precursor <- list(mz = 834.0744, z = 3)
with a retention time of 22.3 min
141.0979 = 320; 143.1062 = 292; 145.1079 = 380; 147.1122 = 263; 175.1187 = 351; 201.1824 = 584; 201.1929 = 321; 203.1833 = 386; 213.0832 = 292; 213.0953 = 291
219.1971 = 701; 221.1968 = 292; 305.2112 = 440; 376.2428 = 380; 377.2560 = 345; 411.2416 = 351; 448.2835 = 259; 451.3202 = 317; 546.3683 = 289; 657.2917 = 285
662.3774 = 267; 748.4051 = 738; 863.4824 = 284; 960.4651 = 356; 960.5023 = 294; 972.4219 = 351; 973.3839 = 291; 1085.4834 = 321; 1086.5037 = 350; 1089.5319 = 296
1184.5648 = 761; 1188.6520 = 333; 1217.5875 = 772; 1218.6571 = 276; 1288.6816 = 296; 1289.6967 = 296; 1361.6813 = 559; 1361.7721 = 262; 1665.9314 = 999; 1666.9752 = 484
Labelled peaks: 175.1187 is y1, 305.2112 is tag ion, 411.2416 is y3, 748.4051 is b5, 960.5023 is b7, 972.4219 is y8, 1085.4834 is y9, 1089.5319 is b8, 1184.5648 is y10, 1217.5875 is b9
Peptide candidates:
1. [iTRAQ8plex]-PTASSPDEQVVIGEEMDHVR 90%
Theoretical neutral mass: 2499.2218 Da; Precursor error: -8.2 ppm; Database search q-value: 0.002; Specificity: one end was not made by the enzyme

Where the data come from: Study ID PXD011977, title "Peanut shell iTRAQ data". Origin (species): Arachis hypogaea. Recorded for this sample: run type: fraction series; material: shell; extract: high-pH reversed-phase peptide fraction; itraq channels: mixed treatment conditions. The protease here was trypsin. The spectra were recorded on TripleTOF 5600.